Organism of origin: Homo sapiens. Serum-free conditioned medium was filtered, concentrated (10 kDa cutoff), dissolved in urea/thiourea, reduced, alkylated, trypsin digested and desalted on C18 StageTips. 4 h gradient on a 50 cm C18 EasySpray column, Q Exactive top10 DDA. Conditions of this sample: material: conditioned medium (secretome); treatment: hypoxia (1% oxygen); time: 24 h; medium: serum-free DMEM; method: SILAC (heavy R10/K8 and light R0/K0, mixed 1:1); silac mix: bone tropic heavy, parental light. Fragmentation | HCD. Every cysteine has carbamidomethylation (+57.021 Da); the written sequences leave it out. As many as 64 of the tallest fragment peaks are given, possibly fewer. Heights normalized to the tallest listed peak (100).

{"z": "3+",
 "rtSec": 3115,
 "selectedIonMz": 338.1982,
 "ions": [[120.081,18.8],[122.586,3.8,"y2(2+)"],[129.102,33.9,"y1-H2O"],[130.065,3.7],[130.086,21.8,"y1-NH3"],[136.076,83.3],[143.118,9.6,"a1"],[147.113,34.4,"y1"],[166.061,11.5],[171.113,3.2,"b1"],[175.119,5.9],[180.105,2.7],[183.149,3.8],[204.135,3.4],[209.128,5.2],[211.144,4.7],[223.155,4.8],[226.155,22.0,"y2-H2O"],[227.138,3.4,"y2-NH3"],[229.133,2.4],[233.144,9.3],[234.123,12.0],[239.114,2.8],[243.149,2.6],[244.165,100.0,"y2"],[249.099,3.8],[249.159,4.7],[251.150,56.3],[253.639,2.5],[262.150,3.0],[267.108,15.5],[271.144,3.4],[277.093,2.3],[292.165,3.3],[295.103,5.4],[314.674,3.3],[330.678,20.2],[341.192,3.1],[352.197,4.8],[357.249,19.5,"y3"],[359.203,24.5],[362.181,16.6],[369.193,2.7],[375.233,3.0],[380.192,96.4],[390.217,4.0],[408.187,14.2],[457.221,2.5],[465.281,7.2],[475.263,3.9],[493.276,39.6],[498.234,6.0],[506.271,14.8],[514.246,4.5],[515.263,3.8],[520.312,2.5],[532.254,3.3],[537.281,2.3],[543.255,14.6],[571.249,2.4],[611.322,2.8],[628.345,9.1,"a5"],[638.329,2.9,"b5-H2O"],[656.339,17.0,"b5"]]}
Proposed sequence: [Acetyl]-KWLEGLPK, 0.90
PTMs: acetylation on the N-terminus | Molecular formula: C49H77N11O12 | Monoisotopic mass: 1011.5753 Da | Precursor mass error: -2.5 ppm | Matched intensity: 33% | Backbone bonds with an ion: 4 of 7 | Stretches of unproven order: W2-G5